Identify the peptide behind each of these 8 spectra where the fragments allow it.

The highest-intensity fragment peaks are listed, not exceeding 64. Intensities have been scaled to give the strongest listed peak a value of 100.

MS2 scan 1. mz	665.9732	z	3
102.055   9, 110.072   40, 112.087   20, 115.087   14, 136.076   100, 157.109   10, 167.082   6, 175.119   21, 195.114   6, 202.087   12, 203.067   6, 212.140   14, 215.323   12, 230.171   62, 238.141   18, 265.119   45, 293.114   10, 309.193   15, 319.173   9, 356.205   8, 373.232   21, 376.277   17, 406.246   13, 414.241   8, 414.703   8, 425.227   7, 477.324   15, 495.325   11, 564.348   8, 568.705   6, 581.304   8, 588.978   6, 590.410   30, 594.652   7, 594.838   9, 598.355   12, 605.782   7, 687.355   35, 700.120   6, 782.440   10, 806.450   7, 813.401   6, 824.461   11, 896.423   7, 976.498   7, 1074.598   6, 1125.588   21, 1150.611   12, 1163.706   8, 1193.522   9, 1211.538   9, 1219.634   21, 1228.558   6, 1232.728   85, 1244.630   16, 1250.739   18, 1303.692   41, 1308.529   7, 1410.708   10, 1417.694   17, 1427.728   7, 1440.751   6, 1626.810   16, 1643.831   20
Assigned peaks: nothing assigned
Putative IDs: none found

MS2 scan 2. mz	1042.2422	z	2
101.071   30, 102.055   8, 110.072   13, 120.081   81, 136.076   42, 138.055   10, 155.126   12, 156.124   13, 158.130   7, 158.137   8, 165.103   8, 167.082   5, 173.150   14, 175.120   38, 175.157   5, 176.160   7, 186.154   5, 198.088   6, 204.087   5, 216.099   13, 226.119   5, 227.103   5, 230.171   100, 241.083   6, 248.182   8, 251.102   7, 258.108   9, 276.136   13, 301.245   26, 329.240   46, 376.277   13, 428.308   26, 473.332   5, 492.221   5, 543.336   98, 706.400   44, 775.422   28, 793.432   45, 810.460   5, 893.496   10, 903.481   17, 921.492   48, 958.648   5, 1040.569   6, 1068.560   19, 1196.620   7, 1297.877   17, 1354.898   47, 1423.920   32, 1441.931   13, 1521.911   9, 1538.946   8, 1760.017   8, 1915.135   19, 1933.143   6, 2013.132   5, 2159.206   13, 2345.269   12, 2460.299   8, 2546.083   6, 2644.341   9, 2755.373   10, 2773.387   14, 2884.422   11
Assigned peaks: nothing assigned
Putative IDs: no reliable match

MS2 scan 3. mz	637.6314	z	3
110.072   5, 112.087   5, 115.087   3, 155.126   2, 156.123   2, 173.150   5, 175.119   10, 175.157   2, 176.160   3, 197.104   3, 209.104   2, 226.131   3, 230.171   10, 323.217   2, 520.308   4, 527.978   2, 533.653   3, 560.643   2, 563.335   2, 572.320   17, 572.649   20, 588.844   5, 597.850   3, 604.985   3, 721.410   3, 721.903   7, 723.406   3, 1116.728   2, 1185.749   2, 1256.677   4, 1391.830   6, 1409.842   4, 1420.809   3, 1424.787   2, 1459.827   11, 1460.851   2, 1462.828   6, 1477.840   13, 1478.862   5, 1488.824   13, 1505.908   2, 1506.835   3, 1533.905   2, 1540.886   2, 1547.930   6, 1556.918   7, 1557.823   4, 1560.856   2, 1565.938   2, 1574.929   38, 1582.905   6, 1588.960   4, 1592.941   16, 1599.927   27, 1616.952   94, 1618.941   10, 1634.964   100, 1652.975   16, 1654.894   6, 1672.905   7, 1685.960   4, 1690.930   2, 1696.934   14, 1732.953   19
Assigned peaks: nothing assigned
Putative IDs: unknown

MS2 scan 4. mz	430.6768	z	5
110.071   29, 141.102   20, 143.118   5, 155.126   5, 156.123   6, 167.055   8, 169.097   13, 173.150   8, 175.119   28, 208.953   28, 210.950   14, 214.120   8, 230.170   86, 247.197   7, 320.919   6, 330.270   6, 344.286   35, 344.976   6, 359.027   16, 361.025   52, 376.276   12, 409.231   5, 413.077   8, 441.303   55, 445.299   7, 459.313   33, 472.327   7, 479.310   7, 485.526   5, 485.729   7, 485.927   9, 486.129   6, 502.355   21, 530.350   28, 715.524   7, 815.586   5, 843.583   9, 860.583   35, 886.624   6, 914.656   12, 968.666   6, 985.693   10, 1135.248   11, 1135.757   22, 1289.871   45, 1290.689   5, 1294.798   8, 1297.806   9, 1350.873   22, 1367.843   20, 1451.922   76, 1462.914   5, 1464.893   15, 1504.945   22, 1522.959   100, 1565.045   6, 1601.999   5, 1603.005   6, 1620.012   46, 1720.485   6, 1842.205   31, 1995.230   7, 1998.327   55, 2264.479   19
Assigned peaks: nothing assigned
Putative IDs: unknown

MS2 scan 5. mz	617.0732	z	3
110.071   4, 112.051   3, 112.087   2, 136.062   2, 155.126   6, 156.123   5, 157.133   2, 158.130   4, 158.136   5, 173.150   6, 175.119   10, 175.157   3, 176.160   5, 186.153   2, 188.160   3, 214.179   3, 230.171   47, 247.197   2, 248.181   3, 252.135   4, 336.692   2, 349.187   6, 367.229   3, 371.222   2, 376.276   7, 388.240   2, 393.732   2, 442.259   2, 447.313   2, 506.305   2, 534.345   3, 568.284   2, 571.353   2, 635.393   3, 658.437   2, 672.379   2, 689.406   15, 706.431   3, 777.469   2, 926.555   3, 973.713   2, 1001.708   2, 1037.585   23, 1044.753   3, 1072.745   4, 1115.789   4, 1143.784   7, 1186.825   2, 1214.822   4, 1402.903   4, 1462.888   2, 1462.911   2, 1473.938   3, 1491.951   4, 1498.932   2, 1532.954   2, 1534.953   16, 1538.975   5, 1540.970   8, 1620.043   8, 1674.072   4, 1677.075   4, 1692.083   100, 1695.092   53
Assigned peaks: 230.171 is tag ion | 376.276 is y1 | 447.313 is y2 | 534.345 is y3 | 635.393 is y4 | 658.437 is b7^2+ | 689.406 is y5-NH3 | 706.431 is y5 | 777.469 is y6 | 973.713 is a3 | 1001.708 is b3 | 1044.753 is a4 | 1072.745 is b4 | 1115.789 is a5 | 1143.784 is b5 | 1186.825 is a6 | 1214.822 is b6 | 1402.903 is b8 | 1473.938 is b9
Putative IDs:
1. [TMT6plex]-GK[TMT6plex]K[TMT6plex]AAATSAK[TMT6plex]: fairly high, 90%
Formula: C71[13C]16H153N17[15N]4O21; Bonds covered: 7 of 9; Order taken from the database: G1-K3

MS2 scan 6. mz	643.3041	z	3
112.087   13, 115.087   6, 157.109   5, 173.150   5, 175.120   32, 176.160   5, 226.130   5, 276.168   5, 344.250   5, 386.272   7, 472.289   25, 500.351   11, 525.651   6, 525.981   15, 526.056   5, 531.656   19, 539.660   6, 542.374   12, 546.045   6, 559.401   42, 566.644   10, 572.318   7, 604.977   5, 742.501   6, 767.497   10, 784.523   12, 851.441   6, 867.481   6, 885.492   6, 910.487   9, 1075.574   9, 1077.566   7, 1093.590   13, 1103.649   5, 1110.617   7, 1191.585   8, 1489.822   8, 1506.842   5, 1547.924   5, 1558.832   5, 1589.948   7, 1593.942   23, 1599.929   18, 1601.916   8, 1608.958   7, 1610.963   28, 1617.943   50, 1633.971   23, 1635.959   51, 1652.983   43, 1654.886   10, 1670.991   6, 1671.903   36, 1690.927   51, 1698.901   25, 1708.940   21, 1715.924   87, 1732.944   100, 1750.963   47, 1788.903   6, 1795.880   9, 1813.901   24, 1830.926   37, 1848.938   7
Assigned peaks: nothing assigned
Putative IDs: not identified

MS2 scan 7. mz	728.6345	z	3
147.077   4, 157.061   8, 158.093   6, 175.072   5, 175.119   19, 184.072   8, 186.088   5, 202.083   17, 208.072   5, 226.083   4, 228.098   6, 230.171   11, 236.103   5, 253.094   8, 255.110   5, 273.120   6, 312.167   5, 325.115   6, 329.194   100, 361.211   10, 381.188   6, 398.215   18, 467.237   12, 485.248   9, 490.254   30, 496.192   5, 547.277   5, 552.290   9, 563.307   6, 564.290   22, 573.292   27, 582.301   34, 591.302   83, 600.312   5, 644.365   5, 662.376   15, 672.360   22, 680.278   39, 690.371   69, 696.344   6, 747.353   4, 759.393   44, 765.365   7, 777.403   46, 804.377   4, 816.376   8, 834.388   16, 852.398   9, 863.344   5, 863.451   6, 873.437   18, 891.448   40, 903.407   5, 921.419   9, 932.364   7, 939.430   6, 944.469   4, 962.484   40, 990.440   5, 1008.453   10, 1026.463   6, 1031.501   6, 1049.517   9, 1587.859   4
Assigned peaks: 147.077 is internal SS-CO | 157.061 is internal SS-H2O | 158.093 is y1-NH3 | 175.072 is internal SS | 175.119 is y1 | 184.072 is internal SN-H2O | 186.088 is internal NA | 202.083 is internal SN | 230.171 is tag ion | 255.110 is internal SNA-H2O | 273.120 is internal SNA | 312.167 is y3-NH3 | 329.194 is y3 | 361.211 is b1 | 398.215 is y4-H3PO4 | 485.248 is y5-H3PO4 | 490.254 is b2 | 496.192 is y4 | 563.307 is a3 | 573.292 is b3-H2O | 582.301 is y6-H3PO4 | 591.302 is b3 | 662.376 is a4 | 672.360 is b4-H2O | 680.278 is y6 | 690.371 is b4 | 696.344 is y7-H3PO4 | 759.393 is b5-H2O | 777.403 is b5 | 863.344 is y8-H3PO4 | 863.451 is a6 | 873.437 is b6-H2O | 891.448 is b6 | 944.469 is b7-H2O | 962.484 is b7 | 1031.501 is b8-H2O | 1049.517 is b8
Putative IDs:
1. [TMT6plex]-METVSNASSSS[Phospho]NPSS[Phospho]PGR: medium, 80%
2. [TMT6plex]-METVSNASSS[Phospho]SNPSS[Phospho]PGR: very low, 10%
3. [TMT6plex]-METVSNASS[Phospho]SSNPSS[Phospho]PGR: very low, 5%

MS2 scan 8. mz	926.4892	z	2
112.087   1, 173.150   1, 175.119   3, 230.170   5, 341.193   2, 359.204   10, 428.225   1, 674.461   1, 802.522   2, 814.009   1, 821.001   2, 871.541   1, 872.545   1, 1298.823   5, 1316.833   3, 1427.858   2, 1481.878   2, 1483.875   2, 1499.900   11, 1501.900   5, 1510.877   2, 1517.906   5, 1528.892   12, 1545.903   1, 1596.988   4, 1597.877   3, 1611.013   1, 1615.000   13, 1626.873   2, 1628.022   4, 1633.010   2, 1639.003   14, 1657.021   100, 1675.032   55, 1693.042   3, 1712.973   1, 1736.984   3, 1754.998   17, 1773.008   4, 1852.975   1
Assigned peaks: 112.087 is Imm-R-NH3 | 175.119 is y1 | 230.170 is tag ion | 341.193 is y3-H2O | 359.204 is y3 | 428.225 is y4-H3PO4 | 674.461 is b2 | 802.522 is b3 | 871.541 is b4-H3PO4
Putative IDs:
1. [TMT6plex]-SK[TMT6plex]QS[Phospho]K[TMT6plex]S[Phospho]PSR: fairly high, 90%
Formula: C64[13C]12H135N18[15N]3O27P2; Bonds covered: 4 of 8; Order taken from the database: S1-K2, S4-S6, P7-S8

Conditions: The sample derives from Homo sapiens. Digest: trypsin. The data come from Q Exactive HF-X. Fragment m/z values are singly charged equivalents where a charge could be assigned, and as recorded otherwise.